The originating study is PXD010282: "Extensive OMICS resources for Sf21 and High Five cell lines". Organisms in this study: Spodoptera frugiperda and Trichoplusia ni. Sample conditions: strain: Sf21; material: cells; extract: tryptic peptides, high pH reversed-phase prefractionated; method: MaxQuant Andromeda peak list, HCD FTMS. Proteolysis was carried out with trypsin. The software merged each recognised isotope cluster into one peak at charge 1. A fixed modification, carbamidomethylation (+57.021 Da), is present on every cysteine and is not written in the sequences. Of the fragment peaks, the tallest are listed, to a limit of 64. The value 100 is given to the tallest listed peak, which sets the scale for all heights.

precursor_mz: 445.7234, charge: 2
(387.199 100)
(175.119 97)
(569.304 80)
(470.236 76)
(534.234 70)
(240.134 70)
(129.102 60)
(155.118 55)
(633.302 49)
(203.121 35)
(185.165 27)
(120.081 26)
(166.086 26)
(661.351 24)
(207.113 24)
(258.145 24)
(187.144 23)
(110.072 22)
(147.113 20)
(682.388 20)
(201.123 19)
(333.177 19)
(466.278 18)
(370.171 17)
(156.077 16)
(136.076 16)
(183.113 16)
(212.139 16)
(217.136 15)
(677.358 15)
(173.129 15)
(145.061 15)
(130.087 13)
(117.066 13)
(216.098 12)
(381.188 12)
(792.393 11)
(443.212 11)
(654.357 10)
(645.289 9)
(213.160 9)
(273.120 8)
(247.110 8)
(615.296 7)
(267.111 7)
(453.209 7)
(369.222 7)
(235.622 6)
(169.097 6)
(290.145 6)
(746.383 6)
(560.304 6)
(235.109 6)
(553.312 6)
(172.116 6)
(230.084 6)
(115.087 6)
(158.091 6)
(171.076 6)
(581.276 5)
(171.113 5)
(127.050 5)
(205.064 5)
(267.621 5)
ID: GSLVM(ox)PDR
Conf.: 0.99
Modifications: oxidation on M5 | Bond coverage: 6 of 7 | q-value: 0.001 | Measured neutral mass: 889.432 Da | Residues the ladder does not order: G1-S2
Peak annotations: 175.119 (y1), 290.145 (y2), 387.199 (y3), 534.234 (y4), 267.621 (y4(2+)), 633.302 (y5), 746.383 (y6), 145.061 (b2), 258.145 (b3), 158.091 (y1-NH3), 273.120 (y2-NH3), 370.171 (y3-NH3), 470.236 (y4-CH4SO), 235.622 (y4-CH4SO(2+)), 569.304 (y5-CH4SO), 615.296 (y5-H2O), 682.388 (y6-CH4SO), 127.050 (b2-H2O), 240.134 (b3-H2O), 117.066 (a2)